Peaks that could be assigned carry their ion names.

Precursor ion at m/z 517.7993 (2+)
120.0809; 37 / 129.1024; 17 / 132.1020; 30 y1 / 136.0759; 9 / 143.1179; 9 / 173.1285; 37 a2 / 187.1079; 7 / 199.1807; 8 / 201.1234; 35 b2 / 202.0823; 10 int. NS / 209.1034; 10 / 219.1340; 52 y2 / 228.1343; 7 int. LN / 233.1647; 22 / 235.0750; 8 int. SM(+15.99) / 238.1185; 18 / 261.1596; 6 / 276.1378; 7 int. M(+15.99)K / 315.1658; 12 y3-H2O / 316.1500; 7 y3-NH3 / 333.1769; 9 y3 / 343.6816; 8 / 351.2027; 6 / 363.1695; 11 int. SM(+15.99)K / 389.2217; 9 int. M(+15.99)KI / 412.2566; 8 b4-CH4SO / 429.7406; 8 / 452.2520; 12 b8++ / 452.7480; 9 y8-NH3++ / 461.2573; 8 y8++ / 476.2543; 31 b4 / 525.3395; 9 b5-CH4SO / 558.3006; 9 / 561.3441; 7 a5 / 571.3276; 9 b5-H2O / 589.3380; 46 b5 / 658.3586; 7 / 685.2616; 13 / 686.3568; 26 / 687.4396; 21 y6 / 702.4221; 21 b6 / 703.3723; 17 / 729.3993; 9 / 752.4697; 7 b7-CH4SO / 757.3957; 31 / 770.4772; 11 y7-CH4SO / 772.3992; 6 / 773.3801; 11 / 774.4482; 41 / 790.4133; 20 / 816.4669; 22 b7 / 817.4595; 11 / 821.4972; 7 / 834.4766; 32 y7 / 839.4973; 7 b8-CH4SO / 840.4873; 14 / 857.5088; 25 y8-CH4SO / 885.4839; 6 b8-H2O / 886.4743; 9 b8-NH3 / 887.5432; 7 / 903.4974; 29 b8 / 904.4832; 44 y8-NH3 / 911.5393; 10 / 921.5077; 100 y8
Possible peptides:
1) ISM(+15.99)KILNSL (0.99)
Molecular formula: C45H83N11O14S
Mass error: -0.1 ppm
Cleavages seen: 8 of 8
Protein: Probable ATP-dependent RNA helicase DDX46 (DDX46, Q7L014)
Taxon: Homo sapiens
Precursor neutral mass: 1033.584 Da
Residues whose order the peaks leave open: none

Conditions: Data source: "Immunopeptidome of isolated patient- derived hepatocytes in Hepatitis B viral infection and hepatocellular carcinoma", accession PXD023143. Source species: Homo sapiens. Recorded for this sample: extract: HLA-I bound peptides (immunoprecipitation). The samples were not digested with a protease. Data were collected with HCD fragmentation on Orbitrap Fusion Lumos.